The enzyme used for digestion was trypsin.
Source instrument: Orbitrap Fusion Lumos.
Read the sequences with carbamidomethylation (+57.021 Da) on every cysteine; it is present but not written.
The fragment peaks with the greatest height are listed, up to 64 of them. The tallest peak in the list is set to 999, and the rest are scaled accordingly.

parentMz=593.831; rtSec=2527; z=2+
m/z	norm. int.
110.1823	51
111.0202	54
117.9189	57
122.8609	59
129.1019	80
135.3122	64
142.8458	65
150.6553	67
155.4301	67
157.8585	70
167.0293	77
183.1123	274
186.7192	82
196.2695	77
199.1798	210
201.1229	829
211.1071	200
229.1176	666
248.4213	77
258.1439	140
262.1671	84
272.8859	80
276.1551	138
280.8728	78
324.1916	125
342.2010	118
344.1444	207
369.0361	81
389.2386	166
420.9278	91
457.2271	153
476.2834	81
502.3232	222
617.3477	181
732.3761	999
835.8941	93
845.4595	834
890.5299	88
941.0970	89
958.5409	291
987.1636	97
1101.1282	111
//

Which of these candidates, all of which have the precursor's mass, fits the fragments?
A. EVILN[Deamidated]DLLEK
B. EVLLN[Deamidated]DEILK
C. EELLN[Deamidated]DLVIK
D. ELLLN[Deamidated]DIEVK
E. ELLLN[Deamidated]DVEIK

Candidate A.

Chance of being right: 99%
Annotation: y2 276.16, y3 389.24, y4 502.32, y5 617.35, y6 732.38, y7 845.46, y8 958.54, b2 229.12, b3 342.20, y1-18 129.10, y2-18 258.14, b2-18 211.11, b3-18 324.19, a2 201.12, internal LN[Deamidated]D 344.14, internal ILN[Deamidated]D 457.23